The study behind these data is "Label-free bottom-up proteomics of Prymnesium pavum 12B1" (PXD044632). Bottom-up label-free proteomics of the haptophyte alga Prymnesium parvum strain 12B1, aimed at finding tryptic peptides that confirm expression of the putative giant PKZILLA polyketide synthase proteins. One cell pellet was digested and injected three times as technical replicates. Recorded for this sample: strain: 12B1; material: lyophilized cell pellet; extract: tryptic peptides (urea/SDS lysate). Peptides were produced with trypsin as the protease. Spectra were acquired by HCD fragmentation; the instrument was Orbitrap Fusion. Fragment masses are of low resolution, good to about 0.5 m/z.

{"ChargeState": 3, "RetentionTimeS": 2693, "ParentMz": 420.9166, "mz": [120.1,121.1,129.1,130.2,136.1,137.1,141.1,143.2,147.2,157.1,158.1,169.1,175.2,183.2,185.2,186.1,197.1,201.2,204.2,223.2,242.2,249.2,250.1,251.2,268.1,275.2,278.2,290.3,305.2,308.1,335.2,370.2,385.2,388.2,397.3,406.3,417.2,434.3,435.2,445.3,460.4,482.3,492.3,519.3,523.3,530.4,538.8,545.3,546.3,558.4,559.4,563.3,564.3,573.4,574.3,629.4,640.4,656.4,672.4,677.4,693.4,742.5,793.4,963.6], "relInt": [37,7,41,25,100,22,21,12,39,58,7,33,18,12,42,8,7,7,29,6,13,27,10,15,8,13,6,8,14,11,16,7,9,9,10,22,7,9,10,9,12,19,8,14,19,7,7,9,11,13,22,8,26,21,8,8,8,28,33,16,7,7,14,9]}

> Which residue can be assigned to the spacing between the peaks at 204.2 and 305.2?
The two peaks differ by 101.0; this matches threonine (T), residue mass 101.0.

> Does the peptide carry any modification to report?
No, nothing to report.

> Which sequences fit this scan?
IALGLHHLTTGK - 99%

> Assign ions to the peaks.
147.2 y1; 204.2 y2; 305.2 y3; 406.3 y4; 519.3 y5; 656.4 y6; 793.4 y7; 397.3 y7 2+; 963.6 y9; 482.3 y9 2+; 538.8 y10 2+; 185.2 b2; 742.5 b7; 129.1 y1-H2O; 157.1 a2

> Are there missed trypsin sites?
None were missed.

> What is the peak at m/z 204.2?
m/z 204.2 = y2; the last 2 residues (GK), charge 1+.

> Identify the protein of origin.
Small COPII coat GTPase SAR1 (AB1Y20_008458, A0AB34IT72), residues 144 to 155.